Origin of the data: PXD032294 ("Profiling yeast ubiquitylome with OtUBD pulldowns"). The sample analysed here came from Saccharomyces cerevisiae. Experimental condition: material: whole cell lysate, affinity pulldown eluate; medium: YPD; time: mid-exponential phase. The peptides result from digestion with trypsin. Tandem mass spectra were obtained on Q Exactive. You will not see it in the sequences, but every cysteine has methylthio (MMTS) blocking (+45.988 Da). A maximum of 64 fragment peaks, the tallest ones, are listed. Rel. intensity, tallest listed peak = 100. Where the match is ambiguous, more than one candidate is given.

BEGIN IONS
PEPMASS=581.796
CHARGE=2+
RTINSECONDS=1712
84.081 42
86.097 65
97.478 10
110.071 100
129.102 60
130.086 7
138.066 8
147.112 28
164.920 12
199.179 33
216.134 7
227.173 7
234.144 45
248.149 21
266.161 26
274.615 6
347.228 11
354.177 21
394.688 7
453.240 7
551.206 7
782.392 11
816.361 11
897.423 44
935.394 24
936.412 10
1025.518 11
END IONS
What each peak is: 110.071 (immonium H), 86.097 (immonium L/I), 129.102 (y1-H2O), 234.144 (y2), 897.423 (y8), 84.081 (immonium K-NH3), 147.112 (y1), 266.161 (b2), 248.149 (b2-H2O), 816.361 (b7), 782.392 (y7), 1025.518 (y9), 347.228 (y3), 130.086 (y1-NH3), 216.134 (y2-H2O)
First choice: HKDGTNYLSK
ID confidence: 0.99
Close rivals: none
Theoretical neutral mass: 1161.5778 Da
Order not fixed by the main ion series: G4-Y7